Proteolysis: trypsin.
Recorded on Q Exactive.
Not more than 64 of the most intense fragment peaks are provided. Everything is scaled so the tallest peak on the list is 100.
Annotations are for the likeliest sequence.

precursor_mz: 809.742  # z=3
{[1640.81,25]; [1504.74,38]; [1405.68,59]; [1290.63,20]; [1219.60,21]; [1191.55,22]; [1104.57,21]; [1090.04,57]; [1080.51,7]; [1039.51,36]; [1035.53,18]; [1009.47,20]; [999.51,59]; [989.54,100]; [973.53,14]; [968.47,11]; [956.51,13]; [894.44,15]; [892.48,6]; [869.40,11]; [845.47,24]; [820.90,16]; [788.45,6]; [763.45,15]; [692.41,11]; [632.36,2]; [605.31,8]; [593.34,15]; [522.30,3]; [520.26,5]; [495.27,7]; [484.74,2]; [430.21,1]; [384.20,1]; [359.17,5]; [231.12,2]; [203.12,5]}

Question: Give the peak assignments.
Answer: 522.30: y4+; 593.34: y5+ +A; 692.41: y6+ +V; 763.45: y7+ +A; 892.48: y8+ +E; 989.54: y9+ +P; 495.27: y9++; 1104.57: y10+ +D; 1219.60: y11+ +D; 1290.63: y12+ +A; 1640.81: y15+ +HVN; 820.90: y15++; 894.44: y16++ +F; 999.51: y18++ +PI; 231.12: b2+ +MV; 359.17: b3+ +Q; 430.21: b4+ +A; 1090.04: y20-H2O++; 203.12: a2+; 384.20: int. FHV

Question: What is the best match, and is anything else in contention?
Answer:
1. MVQAPIFHVNADDPEAVAFVTR [very strong, 99%]

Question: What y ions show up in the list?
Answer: y4, y5, y6, y7, y8, y9, y10, y11, y12, y15, y16 and y18.